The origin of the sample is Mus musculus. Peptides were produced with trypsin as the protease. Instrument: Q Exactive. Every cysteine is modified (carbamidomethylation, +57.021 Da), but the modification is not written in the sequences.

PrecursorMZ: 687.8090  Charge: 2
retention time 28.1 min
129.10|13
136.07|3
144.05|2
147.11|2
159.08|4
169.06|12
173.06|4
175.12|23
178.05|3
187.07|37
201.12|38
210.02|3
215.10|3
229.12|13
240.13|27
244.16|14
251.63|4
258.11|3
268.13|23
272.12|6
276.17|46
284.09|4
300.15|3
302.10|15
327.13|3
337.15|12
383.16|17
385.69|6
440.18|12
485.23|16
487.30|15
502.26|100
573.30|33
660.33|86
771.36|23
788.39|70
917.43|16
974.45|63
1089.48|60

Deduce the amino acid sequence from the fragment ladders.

The precursor at m/z 687.8090, charge 2+, has a neutral mass of 1373.603 Da.

In the y series, reading runs from the C-terminus and begins at water plus a proton (19.018):
y1 175.12: +156.10 = R
y2 276.17: +101.05 = T
y4 502.26: +226.09 = perhaps E + P (order unknown)
y5 573.30: +71.04 = A
y6 660.33: +87.03 = S
y7 788.39: +128.06 = Q
y8 917.43: +129.04 = E
y9 974.45: +57.02 = G
y10 1089.48: +115.03 = D
End of the y ladder to MH+: 285.13 = perhaps E + R, or V + W (order unknown)

Sequence with mass gaps: (285.13 Da)DGEQSA(226.09 Da)TR.

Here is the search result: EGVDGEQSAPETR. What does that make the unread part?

285.13 = EGV (calculated 285.132)
226.09 = PE (calculated 226.095)
Peptide mass: 1373.606 Da (calculated).

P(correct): 0.99
Peak identities: y4 (502.26); y6 (660.33); y7 (788.39); y9 (974.45); y10 (1089.48); y2 (276.17); b2 (187.07); y5 (573.30); b3-H2O (268.13); y1 (175.12); y7-NH3 (771.36); b4-H2O (383.16); y8 (917.43); y4-NH3 (485.23); internal DGE (302.10); b2-H2O (169.06); b5-H2O (440.18); y7-H2O(2+) (385.69); internal GVD (272.12); a2 (159.08); internal DG (173.06); internal DGE-H2O (284.09); internal EQ (258.11); internal VD (215.10)